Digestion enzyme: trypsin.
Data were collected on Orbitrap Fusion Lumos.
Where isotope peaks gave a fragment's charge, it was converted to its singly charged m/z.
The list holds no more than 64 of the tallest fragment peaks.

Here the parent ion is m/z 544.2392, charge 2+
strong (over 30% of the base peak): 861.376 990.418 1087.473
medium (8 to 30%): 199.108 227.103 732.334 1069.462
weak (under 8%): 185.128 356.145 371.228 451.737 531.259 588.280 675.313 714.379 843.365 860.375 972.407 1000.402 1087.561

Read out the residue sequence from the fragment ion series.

Precursor: m/z 544.2392; charge: 2+; neutral mass: 1086.464 Da.

y series, reading in from the C-terminus, initial value water plus a proton (19.018):
y1 185.128: +166.110 = R(+10.01)
y3 371.228: +186.100 = tentatively S + V, order unknown
y4 531.259: +160.031 = C(+57.02)
y5 588.280: +57.021 = G
y6 675.313: +87.033 = S
y7 732.334: +57.021 = G
y8 861.376: +129.042 = E
y9 990.418: +129.042 = E
Beyond the last y ion, up to the whole peptide (MH+): 97.05 = P

b ladder from the N-terminus, baseline proton = 1.007:
b2 227.103: +226.096 = tentatively E + P, order unknown
b3 356.145: +129.042 = E

Together the steps give PEEGSGC(+57.02){186.100}R(+10.01), with each open stretch written as its mass.

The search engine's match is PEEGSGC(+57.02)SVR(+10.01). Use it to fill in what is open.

186.100 Da is SV, whose residues add up to 186.100.
The whole peptide comes to 1086.464 Da, against 1086.464 measured.

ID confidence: secure
Annotated peaks: 1087.473 = precursor; 861.376 = y8; 990.418 = y9; 732.334 = y7; 227.103 = b2; 199.108 = a2; 356.145 = b3; 588.280 = y5; 675.313 = y6; 843.365 = y8-H2O; 972.407 = y9-H2O; 185.128 = y1; 371.228 = y3; 531.259 = y4